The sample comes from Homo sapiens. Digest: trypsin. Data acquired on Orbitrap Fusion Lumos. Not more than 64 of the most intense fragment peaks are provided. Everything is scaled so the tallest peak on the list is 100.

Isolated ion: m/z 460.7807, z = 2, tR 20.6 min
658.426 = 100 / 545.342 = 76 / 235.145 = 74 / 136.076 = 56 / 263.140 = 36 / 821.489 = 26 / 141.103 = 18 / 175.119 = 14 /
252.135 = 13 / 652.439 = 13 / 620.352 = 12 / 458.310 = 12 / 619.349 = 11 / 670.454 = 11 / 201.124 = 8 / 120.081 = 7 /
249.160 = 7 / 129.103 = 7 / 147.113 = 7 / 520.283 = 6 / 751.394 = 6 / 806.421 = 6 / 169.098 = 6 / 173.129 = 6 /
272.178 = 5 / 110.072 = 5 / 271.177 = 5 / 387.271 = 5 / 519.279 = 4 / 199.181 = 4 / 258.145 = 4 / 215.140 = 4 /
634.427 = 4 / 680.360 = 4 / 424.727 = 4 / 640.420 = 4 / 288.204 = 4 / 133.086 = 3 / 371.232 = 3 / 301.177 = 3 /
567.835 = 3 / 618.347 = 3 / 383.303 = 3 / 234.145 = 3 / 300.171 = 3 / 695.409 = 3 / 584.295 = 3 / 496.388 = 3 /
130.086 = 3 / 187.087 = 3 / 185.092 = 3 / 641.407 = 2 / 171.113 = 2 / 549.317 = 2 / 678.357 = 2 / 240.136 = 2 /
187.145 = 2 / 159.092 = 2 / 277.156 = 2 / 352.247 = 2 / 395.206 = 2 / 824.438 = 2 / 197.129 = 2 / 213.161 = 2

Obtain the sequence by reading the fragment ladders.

The neutral mass is 919.547 Da for the 2+ precursor at m/z 460.7807.

Reading from the C-terminal end, the y series starts at water plus a proton (19.018):
y1 175.119: +156.101 = R
y2 288.204: +113.085 = L/I
y3 387.271: +99.067 = V
y4 458.310: +71.039 = A
y5 545.342: +87.032 = S
y6 658.426: +113.084 = L/I
y7 821.489: +163.063 = Y
From the final y ion to the full peptide (MH+): 99.07 = V

The matched peptide reads VYISAVLR and has a calculated mass of 919.549 Da. Caveat: nothing in these steps tells L from I.

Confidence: secure
Peak identities: imm(Y) at 136.076 | AV internal at 171.113 | IS-CO internal at 173.129 | y_1 at 175.119 | IS internal at 201.124 | VL internal at 213.161 | a_2 at 235.145 | SAV-H2O internal at 240.136 | YI-CO internal at 249.160 | SAV internal at 258.145 | b_2 at 263.140 | y_2-NH3 at 271.177 | YI internal at 277.156 | y_2 at 288.204 | ISAV internal at 371.232 | y_3 at 387.271 | y_4 at 458.310 | y_5 at 545.342 | y_6-H2O at 640.420 | y_6 at 658.426 | y_7 at 821.489